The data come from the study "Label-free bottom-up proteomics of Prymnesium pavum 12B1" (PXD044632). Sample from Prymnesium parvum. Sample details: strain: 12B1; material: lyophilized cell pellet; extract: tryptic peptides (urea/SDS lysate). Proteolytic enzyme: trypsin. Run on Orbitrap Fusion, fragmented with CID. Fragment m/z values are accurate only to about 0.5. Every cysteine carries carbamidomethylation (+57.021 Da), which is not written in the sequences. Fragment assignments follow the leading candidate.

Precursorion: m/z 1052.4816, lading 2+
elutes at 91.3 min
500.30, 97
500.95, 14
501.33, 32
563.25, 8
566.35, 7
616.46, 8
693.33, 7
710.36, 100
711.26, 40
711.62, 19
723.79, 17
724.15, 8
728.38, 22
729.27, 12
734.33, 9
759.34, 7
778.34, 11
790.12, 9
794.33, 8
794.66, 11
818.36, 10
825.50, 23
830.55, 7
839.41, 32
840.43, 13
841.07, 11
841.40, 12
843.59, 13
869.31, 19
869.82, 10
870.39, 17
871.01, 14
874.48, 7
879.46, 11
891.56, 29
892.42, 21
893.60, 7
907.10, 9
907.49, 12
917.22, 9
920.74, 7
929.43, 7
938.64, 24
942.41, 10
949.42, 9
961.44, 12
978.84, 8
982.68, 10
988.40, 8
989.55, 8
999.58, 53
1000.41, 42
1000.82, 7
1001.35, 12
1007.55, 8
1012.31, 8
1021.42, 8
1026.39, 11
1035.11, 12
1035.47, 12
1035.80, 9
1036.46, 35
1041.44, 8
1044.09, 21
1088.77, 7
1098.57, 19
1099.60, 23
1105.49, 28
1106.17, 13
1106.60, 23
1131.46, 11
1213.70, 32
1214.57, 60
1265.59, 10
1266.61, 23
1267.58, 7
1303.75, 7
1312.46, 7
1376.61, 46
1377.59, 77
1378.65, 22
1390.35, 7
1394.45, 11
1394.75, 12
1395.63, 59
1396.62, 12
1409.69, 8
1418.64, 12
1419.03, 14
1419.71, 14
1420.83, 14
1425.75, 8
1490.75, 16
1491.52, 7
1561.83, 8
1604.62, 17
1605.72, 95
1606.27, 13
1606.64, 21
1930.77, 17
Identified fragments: 500.30 = y4, 710.36 = y6, 839.41 = y7, 999.58 = y8, 1098.57 = y9, 1213.70 = y10, 1376.61 = y11, 728.38 = b7, 891.56 = b8, 1105.49 = b10, 1265.59 = b11, 1394.75 = b12, 1604.62 = b14, 693.33 = y6-NH3, 874.48 = b8-NH3, 988.40 = b9-H2O, 711.26 = y6 13C, 729.27 = b7 13C, 840.43 = y7 13C, 892.42 = b8 13C, 1000.41 = y8 13C
Interpretation: GLDEEALYDVCEPLPNNR
P(correct): 90%
Formula: C89H138N24O33S
Calculated mass: 2102.9579 Da
Share of listed intensity explained: 35%
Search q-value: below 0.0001
Protein's organism: Prymnesium parvum
Measured neutral mass: 2102.949 Da